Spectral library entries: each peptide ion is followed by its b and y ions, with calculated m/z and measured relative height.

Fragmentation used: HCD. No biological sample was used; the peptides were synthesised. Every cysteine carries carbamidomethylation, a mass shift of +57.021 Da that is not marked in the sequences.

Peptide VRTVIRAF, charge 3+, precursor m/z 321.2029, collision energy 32
[166.086, 15] (y_1)
[237.123, 6] (y_2)
[256.177, 45] (b_2)
[357.224, 41] (b_3)
[363.243, 9] (b_6++)
[393.224, 63] (y_3)
[431.767, 15] (y_7++)
[456.293, 20] (b_4)
[506.309, 100] (y_4)
[605.377, 5] (y_5)
[706.425, 4] (y_6)

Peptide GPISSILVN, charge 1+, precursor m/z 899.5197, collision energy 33
[155.081, 58] (b_2)
[232.129, 44] (y_2)
[268.166, 85] (b_3)
[355.198, 100] (b_4)
[442.230, 53] (b_5)
[555.314, 91] (b_6)
[668.398, 33] (b_7)
[767.466, 31] (b_8)

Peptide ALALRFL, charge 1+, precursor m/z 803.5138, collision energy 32
[185.128, 54] (b_2)
[256.166, 99] (b_3)
[279.170, 21] (y_2)
[369.250, 21] (b_4)
[435.271, 24] (y_3)
[525.351, 100] (b_5)
[672.419, 24] (b_6)

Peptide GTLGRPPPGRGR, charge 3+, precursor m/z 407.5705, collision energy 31
[159.076, 36] (b_2)
[175.119, 54] (y_1)
[243.145, 11] (b_5++)
[291.672, 13] (b_6++)
[320.188, 31] (y_6++)
[329.182, 13] (b_4)
[368.714, 100] (y_7++)
[445.263, 21] (y_4)
[475.276, 48] (y_9++)
[485.283, 16] (b_5)
[523.796, 77] (b_11++)
[531.818, 77] (y_10++)
[542.316, 26] (y_5)
[736.421, 13] (y_7)

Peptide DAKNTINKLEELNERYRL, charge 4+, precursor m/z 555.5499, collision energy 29
[132.102, 6] (y_1)
[187.071, 6] (b_2)
[445.574, 6] (y_10+++)
[482.272, 18] (y_7++)
[488.272, 12] (y_11+++)
[499.785, 6] (b_9++)
[526.286, 18] (y_12+++)
[530.257, 29] (b_5)
[546.793, 35] (y_8++)
[563.981, 6] (y_13+++)
[564.306, 6] (b_10++)
[597.664, 12] (y_14+++)
[611.315, 100] (y_9++)
[635.678, 59] (y_15+++)
[643.341, 12] (b_6)
[667.857, 100] (y_10++)
[678.376, 35] (y_16+++)
[731.904, 24] (y_11++)
[757.384, 6] (b_7)
[788.926, 47] (y_12++)

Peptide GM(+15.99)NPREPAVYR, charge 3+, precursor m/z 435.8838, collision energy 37
[175.119, 100] (y_1)
[205.064, 17] (b_2)
[303.174, 7] (y_5++)
[338.182, 33] (y_2)
[437.251, 42] (y_3)
[445.746, 9] (y_7++)
[494.272, 96] (y_8++)
[508.288, 27] (y_4)
[551.294, 69] (y_9++)
[605.341, 68] (y_5)
[734.383, 17] (y_6)

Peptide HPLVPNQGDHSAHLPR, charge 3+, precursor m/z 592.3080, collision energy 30
[175.119, 5] (y_1)
[235.119, 25] (b_2)
[272.172, 9] (y_2)
[385.256, 2] (y_3)
[409.225, 15] (y_7++)
[447.271, 6] (b_4)
[522.315, 6] (y_4)
[593.352, 7] (y_5)
[616.300, 2] (y_11++)
[664.826, 100] (y_12++)
[680.384, 14] (y_6)
[714.361, 25] (y_13++)
[770.903, 11] (y_14++)
[817.443, 10] (y_7)
[819.429, 35] (y_15++)
[843.447, 3] (b_8)
[958.474, 3] (b_9)
[989.491, 5] (y_9)
[1328.645, 9] (y_12)

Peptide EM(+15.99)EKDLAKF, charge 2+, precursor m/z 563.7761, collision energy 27
[166.086, 100] (y_1)
[277.085, 23] (b_2)
[294.181, 97] (y_2)
[365.218, 17] (y_3)
[406.128, 10] (b_3)
[478.302, 31] (y_4)
[481.237, 99] (b_8++)
[499.255, 26] (y_8++)
[593.329, 19] (y_5)
[649.250, 36] (b_5)
[721.424, 21] (y_6)
[762.334, 27] (b_6)
[833.371, 90] (b_7)
[850.467, 50] (y_7)
[961.466, 20] (b_8)

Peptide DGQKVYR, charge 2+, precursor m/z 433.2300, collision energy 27
[173.056, 4] (b_2)
[175.119, 27] (y_1)
[283.176, 5] (y_4++)
[301.114, 7] (b_3)
[338.182, 22] (y_2)
[347.206, 9] (y_5++)
[375.716, 100] (y_6++)
[429.209, 4] (b_4)
[437.251, 42] (y_3)
[528.278, 9] (b_5)
[565.346, 47] (y_4)
[693.404, 6] (y_5)

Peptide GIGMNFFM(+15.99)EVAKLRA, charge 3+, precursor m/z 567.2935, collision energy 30
[171.113, 19] (b_2)
[228.134, 19] (b_3)
[246.156, 4] (y_2)
[359.240, 6] (y_3)
[467.263, 6] (y_8++)
[487.335, 7] (y_4)
[540.797, 24] (y_9++)
[558.372, 12] (y_5)
[614.331, 28] (y_10++)
[657.441, 6] (y_6)
[671.353, 50] (y_11++)
[736.873, 9] (y_12++)
[765.384, 100] (y_13++)
[786.483, 8] (y_7)
[933.519, 8] (y_8)
[1080.587, 6] (y_9)
[1227.655, 2] (y_10)

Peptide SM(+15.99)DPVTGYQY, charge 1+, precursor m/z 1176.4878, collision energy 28
[235.075, 17] (b_2)
[310.140, 28] (y_2)
[350.102, 68] (b_3)
[447.154, 20] (b_4)
[473.203, 10] (y_3)
[530.225, 4] (y_4)
[546.223, 62] (b_5)
[631.272, 69] (y_5)
[647.271, 70] (b_6)
[704.292, 53] (b_7)
[730.341, 3] (y_6)
[827.393, 85] (y_7)
[867.355, 100] (b_8)
[942.420, 15] (y_8)
[995.414, 37] (b_9)